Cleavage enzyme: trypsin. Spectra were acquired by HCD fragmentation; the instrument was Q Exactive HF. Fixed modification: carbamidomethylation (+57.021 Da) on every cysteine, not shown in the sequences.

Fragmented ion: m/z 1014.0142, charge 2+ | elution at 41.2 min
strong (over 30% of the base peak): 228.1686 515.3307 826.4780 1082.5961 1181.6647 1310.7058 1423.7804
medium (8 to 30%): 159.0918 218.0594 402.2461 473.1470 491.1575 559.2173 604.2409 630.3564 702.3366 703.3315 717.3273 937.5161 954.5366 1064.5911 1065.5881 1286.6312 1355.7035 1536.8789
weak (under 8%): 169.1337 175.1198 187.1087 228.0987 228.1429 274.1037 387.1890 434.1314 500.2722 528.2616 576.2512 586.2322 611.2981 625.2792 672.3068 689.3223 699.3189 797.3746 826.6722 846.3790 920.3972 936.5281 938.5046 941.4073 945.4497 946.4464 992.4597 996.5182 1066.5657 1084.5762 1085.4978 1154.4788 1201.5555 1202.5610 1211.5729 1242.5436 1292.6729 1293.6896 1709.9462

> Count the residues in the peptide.
19 amino acid residues.

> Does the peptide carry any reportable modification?
Modifications to report: none.

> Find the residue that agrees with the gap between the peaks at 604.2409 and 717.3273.
The spacing comes out at 113.0864. That corresponds to leucine or isoleucine (L/I), residue mass 113.0841.

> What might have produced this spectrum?
  GCTGDLLEVQQPVDLGGLR - 99%

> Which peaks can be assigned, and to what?
175.1198 = y1, 402.2461 = y4, 515.3307 = y5, 630.3564 = y6, 826.4780 = y8, 954.5366 = y9, 1082.5961 = y10, 1181.6647 = y11, 1310.7058 = y12, 1423.7804 = y13, 1536.8789 = y14, 218.0594 = b2, 491.1575 = b5, 604.2409 = b6, 717.3273 = b7, 1201.5555 = b11, 936.5281 = y9-H2O, 937.5161 = y9-NH3, 1064.5911 = y10-H2O, 1293.6896 = y12-NH3, 473.1470 = b5-H2O, 586.2322 = b6-H2O, 699.3189 = b7-H2O, 274.1037 = int. TGD, 387.1890 = int. TGDL, 434.1314 = int. CTGD, 1202.5610 = b11 13C

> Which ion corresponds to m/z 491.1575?
The signal at m/z 491.1575 corresponds to b5, namely the first 5 residues (GCTGD), charge 1+.

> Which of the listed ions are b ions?
b2, b5, b6, b7 and b11.

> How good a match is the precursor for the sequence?
The m/z should be 1014.0149 in theory, so the error is -0.7 ppm.

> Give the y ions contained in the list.
y1, y4, y5, y6, y8, y9, y10, y11, y12, y13 and y14.